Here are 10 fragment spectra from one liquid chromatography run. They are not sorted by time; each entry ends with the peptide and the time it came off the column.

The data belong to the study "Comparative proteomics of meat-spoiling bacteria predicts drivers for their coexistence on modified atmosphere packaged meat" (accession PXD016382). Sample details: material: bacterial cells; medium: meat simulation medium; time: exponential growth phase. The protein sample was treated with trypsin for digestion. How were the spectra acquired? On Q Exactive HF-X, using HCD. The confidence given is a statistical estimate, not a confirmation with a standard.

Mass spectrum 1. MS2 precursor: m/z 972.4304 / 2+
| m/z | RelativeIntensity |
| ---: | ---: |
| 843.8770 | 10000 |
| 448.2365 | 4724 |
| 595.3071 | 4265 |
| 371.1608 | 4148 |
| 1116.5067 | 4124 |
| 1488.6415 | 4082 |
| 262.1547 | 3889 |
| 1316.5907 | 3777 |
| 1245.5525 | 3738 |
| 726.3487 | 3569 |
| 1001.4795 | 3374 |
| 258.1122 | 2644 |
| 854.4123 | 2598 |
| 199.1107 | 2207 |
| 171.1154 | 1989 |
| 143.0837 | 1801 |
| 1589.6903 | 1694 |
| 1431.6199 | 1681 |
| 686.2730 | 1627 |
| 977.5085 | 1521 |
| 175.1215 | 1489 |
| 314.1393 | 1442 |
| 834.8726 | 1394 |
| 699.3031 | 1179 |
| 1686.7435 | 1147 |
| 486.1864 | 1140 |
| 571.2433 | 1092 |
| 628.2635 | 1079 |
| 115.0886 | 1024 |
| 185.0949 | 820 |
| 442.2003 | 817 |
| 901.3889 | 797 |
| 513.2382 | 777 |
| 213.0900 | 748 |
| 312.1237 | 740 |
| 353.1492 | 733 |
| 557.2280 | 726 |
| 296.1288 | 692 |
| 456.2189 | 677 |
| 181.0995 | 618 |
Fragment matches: y1 +R = 175.12, y2 +S = 262.15, y3 +W = 448.24, y4 +F = 595.31, y5 +M = 726.35, y6 +Q = 854.41, y7 +F = 1001.48, y8 +D = 1116.51, y9 +E = 1245.55, y10 +A = 1316.59, y11 +D = 1431.62, y12 +G = 1488.64, y13 +T = 1589.69, y14 +P = 1686.74, y14^2+ = 843.88, y15^2+ +D = 901.39, b2 +AA = 143.08, b3 +D = 258.11, b5 +PT = 456.22, b6 +G = 513.24, b7 +D = 628.26, b8 +A = 699.30, y14-18^2+ = 834.87, a2 = 115.09, internal-PT-28 = 171.12, internal-PT-18 = 181.10, internal-DP-28 = 185.09, internal-PT = 199.11, internal-DP = 213.09, internal-DPT-18 = 296.13, internal-DPT = 314.14, internal-DPTG = 371.16, internal-PTGDA = 442.20, internal-PTGDAE = 571.24
First choice: AADPTGDAEDFQMFWSR, 99%
Eluted at 57.6 min

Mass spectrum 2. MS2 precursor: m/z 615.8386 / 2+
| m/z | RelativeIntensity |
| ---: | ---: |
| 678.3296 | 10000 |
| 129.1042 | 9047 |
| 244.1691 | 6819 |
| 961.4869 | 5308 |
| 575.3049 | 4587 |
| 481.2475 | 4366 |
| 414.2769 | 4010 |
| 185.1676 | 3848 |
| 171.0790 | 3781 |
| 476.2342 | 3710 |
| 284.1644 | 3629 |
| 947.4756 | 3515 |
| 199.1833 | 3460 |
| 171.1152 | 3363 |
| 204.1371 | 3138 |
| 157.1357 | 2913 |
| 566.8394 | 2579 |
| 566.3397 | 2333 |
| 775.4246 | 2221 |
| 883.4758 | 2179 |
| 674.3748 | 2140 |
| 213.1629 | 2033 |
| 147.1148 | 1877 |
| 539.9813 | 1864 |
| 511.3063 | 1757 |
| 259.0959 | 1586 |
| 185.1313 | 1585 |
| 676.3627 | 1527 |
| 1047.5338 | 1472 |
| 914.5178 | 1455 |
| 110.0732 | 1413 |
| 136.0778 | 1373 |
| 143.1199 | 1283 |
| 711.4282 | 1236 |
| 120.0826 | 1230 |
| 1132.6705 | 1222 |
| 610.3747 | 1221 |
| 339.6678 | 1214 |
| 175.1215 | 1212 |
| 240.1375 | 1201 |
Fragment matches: y1 +R = 175.12, y4 +GM[Oxidation]P = 476.23, y5 +V = 575.30, y6 +V = 674.37, y7 +T = 775.42, y9 +GD = 947.48, b2 +LG = 171.12, y5-64 = 511.31, y6-64 = 610.37, y7-64 = 711.43, y9-64 = 883.48, a2 = 143.12
First choice: LGLGDTVVGM[Oxidation]PR, 99%
Eluted at 44.4 min

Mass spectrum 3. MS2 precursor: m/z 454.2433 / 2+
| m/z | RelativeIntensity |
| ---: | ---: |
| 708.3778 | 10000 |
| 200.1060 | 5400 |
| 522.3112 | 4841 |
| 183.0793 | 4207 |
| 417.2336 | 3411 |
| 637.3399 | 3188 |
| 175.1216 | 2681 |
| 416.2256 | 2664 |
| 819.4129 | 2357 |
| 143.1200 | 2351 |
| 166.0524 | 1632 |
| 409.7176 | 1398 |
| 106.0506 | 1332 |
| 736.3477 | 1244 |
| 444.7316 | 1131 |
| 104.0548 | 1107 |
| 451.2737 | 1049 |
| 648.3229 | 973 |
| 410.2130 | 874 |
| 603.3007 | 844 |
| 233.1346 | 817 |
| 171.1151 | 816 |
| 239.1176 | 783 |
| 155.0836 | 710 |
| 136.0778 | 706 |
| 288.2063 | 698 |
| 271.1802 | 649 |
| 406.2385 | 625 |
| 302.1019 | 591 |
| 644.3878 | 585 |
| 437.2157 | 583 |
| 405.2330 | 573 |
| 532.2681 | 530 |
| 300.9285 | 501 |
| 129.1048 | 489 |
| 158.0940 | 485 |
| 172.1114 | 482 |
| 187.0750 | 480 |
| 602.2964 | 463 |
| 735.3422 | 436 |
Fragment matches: y1 +R = 175.12, y2 +L = 288.21, y3 +Y = 451.27, y4 +A = 522.31, y5 +D = 637.34, y6 +A = 708.38, b2 +AQ = 200.11, y1-17 = 158.09, y2-17 = 271.18, y7-17 = 819.41, y7-18^2+ = 409.72, y7-17^2+ = 410.21, b2-17 = 183.08, a2 = 172.11, internal-AD = 187.08, imm(Y) = 136.08
First choice: AQADAYLR, 99%
Eluted at 32.3 min

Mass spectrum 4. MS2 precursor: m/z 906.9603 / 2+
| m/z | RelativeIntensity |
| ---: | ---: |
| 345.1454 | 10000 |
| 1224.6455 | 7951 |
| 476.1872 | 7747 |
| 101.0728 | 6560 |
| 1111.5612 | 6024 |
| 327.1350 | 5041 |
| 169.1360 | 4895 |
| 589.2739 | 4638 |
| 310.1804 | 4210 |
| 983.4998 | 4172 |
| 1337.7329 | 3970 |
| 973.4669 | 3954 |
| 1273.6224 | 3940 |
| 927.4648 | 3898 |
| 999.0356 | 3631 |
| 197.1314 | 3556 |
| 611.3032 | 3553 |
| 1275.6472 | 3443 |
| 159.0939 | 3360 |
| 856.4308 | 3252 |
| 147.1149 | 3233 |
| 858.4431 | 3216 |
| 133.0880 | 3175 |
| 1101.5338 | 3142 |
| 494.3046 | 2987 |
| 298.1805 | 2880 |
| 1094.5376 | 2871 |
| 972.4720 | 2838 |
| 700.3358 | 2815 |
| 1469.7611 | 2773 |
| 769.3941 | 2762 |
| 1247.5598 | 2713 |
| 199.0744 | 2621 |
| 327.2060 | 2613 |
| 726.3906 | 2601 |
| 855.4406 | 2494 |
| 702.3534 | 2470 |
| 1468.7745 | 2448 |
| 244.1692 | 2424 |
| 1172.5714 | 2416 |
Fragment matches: y1 +K = 147.11, y2 +Y = 310.18, y4 +AL = 494.30, y6 +TM = 726.39, y7 +E = 855.44, y8 +Q = 983.50, y9 +Q = 1111.56, y10 +L = 1224.65, y11 +L = 1337.73, y12 +M = 1468.77, b3 +DTQ = 345.15, b4 +M = 476.19, b5 +L = 589.27, b6 +L = 702.35, y9-17 = 1094.54, b2-18 = 199.07, b3-18 = 327.14, imm(Q) = 101.07
First choice: DTQMLLQQETMALYK, 99%
Eluted at 56.2 min

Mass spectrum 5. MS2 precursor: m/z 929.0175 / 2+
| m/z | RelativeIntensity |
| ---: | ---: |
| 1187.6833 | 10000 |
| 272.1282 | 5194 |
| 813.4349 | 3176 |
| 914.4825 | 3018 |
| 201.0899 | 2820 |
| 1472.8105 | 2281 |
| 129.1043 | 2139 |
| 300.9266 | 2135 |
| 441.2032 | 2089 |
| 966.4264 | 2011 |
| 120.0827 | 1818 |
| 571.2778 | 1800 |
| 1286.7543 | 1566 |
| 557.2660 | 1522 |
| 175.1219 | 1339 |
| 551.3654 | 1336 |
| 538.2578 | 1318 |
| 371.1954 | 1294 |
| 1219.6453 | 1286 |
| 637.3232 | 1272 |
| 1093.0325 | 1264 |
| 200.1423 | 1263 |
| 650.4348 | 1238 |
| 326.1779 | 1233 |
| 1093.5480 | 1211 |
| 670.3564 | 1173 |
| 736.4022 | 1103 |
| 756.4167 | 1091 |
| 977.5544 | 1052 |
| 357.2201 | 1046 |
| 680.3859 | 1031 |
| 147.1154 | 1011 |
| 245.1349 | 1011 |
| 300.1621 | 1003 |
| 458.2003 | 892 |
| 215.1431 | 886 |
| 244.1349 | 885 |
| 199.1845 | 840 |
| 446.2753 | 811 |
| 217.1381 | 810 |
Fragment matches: y1 +K = 147.12, y4 +FED = 538.26, y5 +V = 637.32, y6 +V = 736.40, y9 +GAI = 977.55, y11 +PI = 1187.68, y12 +V = 1286.75, y14 +GE = 1472.81, b2 +AE = 201.09, b3 +A = 272.13, b6 +IGE = 571.28, b7 +V = 670.36, y1-18 = 129.10, a3 = 244.13, internal-IGE = 300.16, internal-EVP = 326.18, internal-EAIG = 371.20, internal-PIGAIV = 551.37, imm(F) = 120.08
First choice: AEAIGEVPIGAIVVFEDK, 99%
Eluted at 62.4 min

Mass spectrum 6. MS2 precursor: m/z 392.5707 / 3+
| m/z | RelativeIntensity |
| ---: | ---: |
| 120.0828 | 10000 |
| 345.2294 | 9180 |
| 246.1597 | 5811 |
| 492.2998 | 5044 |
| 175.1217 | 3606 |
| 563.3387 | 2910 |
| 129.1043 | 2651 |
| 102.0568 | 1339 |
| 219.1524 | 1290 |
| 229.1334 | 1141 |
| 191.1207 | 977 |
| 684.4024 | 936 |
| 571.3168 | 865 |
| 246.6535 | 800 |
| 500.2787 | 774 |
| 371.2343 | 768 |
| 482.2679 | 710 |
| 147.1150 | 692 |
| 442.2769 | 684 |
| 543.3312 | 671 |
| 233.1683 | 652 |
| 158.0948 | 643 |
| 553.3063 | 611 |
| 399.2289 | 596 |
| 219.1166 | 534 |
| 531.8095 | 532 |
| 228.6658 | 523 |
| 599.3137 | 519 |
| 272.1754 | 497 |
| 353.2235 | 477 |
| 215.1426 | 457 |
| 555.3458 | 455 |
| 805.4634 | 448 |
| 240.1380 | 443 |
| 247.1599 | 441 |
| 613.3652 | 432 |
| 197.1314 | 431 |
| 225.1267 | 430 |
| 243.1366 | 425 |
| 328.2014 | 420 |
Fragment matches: y1 +R = 175.12, y2 +A = 246.16, y3 +V = 345.23, y4 +F = 492.30, y4^2+ = 246.65, y5 +A = 563.34, y7 +LE = 805.46, y9^2+ +KE = 531.81, b3 +IKE = 371.23, b5 +LE = 613.37, b6 +A = 684.40, y1-17 = 158.09, y2-17 = 229.13, y3-17 = 328.20, b3-18 = 353.22, internal-AF-28 = 191.12, internal-EL-28 = 215.14, internal-AF = 219.12, internal-EL-18 = 225.13, internal-EL = 243.14, internal-KELE = 500.28, imm(E) = 102.06, imm(F) = 120.08
First choice: IKELEAFVAR, 98%
Eluted at 43.1 min

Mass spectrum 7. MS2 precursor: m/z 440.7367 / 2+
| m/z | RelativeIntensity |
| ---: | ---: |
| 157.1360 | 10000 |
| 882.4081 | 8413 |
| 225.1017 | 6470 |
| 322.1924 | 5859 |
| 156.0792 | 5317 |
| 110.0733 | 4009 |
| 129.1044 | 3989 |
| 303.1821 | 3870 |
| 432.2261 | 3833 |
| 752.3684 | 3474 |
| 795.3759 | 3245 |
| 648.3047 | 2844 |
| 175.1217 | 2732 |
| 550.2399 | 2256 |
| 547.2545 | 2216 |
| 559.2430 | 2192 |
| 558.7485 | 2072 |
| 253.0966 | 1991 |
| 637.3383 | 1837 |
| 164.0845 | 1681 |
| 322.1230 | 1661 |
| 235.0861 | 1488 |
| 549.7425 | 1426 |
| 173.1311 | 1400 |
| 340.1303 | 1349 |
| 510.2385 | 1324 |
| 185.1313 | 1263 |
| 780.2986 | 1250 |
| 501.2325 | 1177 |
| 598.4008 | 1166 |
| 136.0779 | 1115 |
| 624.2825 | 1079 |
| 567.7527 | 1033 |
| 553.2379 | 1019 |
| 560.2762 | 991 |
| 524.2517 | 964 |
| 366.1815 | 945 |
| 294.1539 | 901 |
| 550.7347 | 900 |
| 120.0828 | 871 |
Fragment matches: y1 +R = 175.12, y2 +F = 322.19, y4 +SD = 524.25, y5 +L = 637.34, y6 +D = 752.37, precursor-17^2+ = 432.23, imm(F) = 120.08
First choice: KDLSDFR, 99%
Eluted at 30.9 min

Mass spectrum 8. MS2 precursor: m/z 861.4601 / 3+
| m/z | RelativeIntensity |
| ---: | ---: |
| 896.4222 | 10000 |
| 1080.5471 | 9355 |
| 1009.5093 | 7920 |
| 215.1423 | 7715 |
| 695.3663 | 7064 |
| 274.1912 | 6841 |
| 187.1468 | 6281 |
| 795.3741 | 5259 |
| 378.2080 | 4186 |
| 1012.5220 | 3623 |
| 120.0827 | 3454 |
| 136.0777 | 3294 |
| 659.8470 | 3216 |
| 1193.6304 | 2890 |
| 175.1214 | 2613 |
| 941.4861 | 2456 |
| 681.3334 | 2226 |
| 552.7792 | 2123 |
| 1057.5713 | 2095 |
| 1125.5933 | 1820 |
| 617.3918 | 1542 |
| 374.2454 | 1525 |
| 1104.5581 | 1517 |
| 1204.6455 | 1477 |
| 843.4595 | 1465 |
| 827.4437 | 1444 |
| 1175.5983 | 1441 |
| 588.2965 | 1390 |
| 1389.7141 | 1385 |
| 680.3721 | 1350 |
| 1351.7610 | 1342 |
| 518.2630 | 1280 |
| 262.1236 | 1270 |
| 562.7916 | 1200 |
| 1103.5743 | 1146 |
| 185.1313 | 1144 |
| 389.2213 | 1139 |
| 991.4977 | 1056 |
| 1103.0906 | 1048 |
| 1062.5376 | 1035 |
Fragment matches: y1 +R = 175.12, y2 +V = 274.19, y3 +D = 389.22, y4 +E = 518.26, y5 +Y = 681.33, y6 +N = 795.37, y7 +T = 896.42, y8 +L = 1009.51, y9 +A = 1080.55, y10 +L = 1193.63, b2 +TI = 215.14, b3 +Y = 378.21, b9 = 1057.57, b10 +F = 1204.65, b11^2+ +N = 659.85, b12 +A = 1389.71, b12^2+ = 695.37, y8-18 = 991.50, y9-18 = 1062.54, y20-18^2+ = 1175.60, a2 = 187.15, internal-AL = 185.13, internal-FN = 262.12, internal-PPKEEV = 680.37, imm(F) = 120.08, imm(Y) = 136.08
First choice: TIYPPKEEVFNALALTNYEDVR, 99%
Eluted at 57.2 min

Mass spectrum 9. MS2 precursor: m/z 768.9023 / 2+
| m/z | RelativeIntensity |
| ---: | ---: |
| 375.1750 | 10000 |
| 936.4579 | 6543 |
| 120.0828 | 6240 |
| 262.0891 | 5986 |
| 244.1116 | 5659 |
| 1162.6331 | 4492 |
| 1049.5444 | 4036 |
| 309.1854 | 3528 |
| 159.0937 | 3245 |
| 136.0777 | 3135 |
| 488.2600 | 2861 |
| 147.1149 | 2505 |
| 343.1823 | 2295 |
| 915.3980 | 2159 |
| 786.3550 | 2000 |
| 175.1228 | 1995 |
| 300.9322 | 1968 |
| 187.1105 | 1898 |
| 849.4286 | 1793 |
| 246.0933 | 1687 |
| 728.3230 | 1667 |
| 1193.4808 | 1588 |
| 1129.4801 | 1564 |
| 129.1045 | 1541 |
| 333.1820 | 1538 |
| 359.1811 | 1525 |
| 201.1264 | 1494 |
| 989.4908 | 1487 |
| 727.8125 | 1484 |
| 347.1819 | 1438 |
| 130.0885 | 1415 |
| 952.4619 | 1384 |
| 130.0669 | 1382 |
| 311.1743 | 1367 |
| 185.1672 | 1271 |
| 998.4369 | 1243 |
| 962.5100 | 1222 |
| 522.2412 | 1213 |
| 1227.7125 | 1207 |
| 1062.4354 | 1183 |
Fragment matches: y1 +K = 147.11, y3 +GE = 333.18, y9 = 849.43, y10 +S = 936.46, y11 +I = 1049.54, y12 +L = 1162.63, b2 +M[Oxidation]N = 262.09, b3 +I = 375.18, b4 +L = 488.26, y1-18 = 129.10, y1-17 = 130.09, b3-64 = 311.17, a3 = 347.18, internal-IS = 201.13, internal-GMIG = 359.18
First choice: M[Oxidation]NILISGGTGMIGEK, 99%
Eluted at 49.1 min

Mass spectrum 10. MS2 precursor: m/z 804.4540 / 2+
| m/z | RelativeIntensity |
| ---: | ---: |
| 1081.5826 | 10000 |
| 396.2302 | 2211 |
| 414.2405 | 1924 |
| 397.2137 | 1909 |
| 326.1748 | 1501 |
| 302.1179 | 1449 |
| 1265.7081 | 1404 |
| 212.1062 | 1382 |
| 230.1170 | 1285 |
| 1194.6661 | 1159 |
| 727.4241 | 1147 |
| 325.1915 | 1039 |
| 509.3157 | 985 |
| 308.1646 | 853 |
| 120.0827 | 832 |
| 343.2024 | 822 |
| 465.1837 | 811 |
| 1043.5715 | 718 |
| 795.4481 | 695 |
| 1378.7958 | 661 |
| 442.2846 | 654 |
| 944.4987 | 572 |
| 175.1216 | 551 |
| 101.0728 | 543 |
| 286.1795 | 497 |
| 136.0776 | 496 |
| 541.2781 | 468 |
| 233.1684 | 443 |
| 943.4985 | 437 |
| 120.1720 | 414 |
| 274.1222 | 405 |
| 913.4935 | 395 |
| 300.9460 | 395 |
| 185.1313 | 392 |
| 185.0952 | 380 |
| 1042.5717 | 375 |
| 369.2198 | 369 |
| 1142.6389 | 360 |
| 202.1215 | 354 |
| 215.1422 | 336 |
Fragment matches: y1 +R = 175.12, y5 = 727.42, y7 +AD = 913.49, y9 +PA = 1081.58, y10 +L = 1194.67, y11 +A = 1265.71, y12 +I = 1378.80, b2 +QT = 230.12, b3 +I = 343.20, b4 +A = 414.24, b2-18 = 212.11, b3-18 = 325.19, b3-17 = 326.17, b4-18 = 396.23, b4-17 = 397.21, b5-18 = 509.32, a1 = 101.07, a2 = 202.12, precursor-18^2+ = 795.45, internal-IA = 185.13, internal-TI = 215.14, internal-TIA = 286.18, imm(Y) = 136.08
First choice: QTIALPAADYLYIR, 99%
Probable second peptide in the scan: DWYVVDATDVPLGR, 2+, precursor 803.41. Ions: b2 = 302.12, y4 = 442.28, b3 = 465.18, y9 = 943.50, y10 = 1042.57
Eluted at 58.1 min